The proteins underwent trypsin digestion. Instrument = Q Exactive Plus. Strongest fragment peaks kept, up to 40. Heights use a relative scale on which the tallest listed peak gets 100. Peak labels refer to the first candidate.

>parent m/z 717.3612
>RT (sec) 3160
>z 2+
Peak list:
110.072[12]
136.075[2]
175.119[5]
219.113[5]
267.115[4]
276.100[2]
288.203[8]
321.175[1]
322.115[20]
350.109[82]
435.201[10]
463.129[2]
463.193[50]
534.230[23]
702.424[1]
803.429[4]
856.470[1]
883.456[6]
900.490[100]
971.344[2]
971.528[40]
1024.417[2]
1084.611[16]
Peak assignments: 110.072 (Imm-H); 175.119 (y1); 288.203 (y2); 322.115 (a3); 350.109 (b3); 435.201 (a4); 463.193 (b4); 534.230 (b5); 803.429 (y7); 883.456 (y8-NH3); 900.490 (y8); 971.528 (y9); 1084.611 (y10)
Potential peptides: {"DN[Ammonia-loss]HLAPGQQTTLR": 0.70}
Neutral mass: 1432.708 Da